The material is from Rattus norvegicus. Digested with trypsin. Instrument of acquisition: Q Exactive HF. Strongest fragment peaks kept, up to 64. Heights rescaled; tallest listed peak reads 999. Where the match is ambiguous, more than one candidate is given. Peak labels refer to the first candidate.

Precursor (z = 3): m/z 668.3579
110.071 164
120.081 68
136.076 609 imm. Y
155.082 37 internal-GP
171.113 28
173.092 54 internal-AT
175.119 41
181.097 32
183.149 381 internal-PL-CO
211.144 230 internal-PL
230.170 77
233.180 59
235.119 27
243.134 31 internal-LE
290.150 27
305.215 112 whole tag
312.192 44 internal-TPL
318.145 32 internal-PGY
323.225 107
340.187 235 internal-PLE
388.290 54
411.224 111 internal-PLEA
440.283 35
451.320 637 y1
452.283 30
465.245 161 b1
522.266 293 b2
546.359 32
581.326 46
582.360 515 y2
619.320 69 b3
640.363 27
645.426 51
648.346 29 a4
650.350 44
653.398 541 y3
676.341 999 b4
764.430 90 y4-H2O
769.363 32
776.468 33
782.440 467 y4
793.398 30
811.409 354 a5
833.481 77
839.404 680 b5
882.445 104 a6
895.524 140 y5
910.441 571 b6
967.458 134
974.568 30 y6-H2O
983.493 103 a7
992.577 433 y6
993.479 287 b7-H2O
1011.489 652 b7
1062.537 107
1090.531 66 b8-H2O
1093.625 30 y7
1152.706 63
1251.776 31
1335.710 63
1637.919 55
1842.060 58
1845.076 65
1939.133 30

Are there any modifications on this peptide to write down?
Yes, this peptide has a TMTpro tag on the N-terminus, carbamidomethylation on C1 and a TMTpro tag on K13.

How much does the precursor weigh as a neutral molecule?
Neutral mass: 2002.052 Da; formula: (m/z − 1.00728) × 3.

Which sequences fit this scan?
[TMTpro]-C[Carbamidomethyl]GPGYATPLEAMK[TMTpro]
How sure: 0.99

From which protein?
Methanethiol oxidase (Selenbp1, Q8VIF7), residues 8 to 20.

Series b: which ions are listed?
b1, b2, b3, b4, b5, b6 and b7.

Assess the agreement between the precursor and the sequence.
Calculated m/z 668.3577 implies an error of +0.3 ppm.

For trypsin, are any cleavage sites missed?
No.